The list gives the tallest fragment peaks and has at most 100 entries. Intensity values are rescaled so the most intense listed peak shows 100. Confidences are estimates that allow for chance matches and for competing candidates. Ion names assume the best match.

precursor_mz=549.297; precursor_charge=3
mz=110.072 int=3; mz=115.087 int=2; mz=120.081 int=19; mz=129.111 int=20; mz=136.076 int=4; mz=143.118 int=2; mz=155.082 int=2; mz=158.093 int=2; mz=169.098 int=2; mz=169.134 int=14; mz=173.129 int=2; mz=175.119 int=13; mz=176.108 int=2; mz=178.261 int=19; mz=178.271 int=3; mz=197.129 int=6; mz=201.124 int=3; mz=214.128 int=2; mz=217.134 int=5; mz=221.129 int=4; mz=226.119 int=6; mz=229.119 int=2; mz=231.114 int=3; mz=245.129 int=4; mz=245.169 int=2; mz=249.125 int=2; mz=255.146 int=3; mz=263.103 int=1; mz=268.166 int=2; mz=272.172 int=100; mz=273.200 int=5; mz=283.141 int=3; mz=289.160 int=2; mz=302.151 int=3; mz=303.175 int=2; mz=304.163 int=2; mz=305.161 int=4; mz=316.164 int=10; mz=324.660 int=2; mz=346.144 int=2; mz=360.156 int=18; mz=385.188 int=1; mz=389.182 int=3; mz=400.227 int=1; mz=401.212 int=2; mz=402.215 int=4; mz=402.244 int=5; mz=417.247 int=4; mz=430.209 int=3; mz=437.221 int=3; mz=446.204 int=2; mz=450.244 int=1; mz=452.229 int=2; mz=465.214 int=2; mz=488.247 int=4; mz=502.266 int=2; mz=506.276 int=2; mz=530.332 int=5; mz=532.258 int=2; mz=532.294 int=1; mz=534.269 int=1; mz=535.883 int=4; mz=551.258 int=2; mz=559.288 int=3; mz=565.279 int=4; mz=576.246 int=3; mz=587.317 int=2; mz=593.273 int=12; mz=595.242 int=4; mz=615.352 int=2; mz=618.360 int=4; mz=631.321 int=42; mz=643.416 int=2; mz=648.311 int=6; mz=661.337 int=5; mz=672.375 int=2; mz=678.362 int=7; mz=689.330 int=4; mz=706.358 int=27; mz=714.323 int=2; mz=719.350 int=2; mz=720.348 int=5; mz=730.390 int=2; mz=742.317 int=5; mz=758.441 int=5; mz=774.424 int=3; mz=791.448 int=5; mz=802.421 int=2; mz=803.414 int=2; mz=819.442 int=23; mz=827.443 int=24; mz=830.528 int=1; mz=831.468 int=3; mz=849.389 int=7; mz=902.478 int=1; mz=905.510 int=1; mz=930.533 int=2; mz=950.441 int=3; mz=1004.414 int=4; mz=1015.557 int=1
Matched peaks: [(175.119, "y1"), (272.172, "y2"), (534.269, "y4"), (631.321, "y5"), (316.164, "y5^2"), (730.390, "y6"), (827.443, "y7"), (302.151, "b3"), (430.209, "b4"), (593.273, "b5"), (706.358, "b6"), (819.442, "b7"), (1015.557, "b9"), (158.093, "y1-NH3"), (255.146, "y2-NH3"), (576.246, "b5-NH3"), (689.330, "b6-NH3"), (802.421, "b7-NH3"), (402.215, "a4"), (565.279, "a5"), (678.362, "a6"), (791.448, "a7"), (155.082, "int(GP)"), (169.134, "int(PV-CO)"), (197.129, "int(PV)"), (217.134, "int(PF-CO)"), (226.119, "int(PQ)"), (245.129, "int(PF)"), (263.103, "int(FD)"), (283.141, "int(GPQ)"), (360.156, "int(PFD)"), (389.182, "int(PQY)"), (446.204, "int(GPQY)"), (502.266, "int(PQYI)"), (615.352, "int(PQYII)"), (120.081, "immonium F"), (136.076, "immonium Y")]
Call: FGPQYIIPVPFDPR, almost certain, 99%
Modifications: none
Formula: C81H116N18O19
Monoisotopic mass: 1644.8664 Da
Bond coverage: 10 of 13
Neutral mass: 1644.869 Da
Residues the ladder does not order: F1-P3, F11-D12

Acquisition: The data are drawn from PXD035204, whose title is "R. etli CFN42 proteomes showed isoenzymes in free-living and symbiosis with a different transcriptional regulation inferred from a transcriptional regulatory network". The sample was sourced from Rhizobium etli CFN 42. Sample conditions: strain: CFN42; material: free-living cells; setting: free-living culture; time: 6 h growth; medium: minimal medium with ammonium chloride and succinate. Proteolysis was carried out with trypsin. Peptides were fragmented with HCD and the spectra were recorded on LTQ.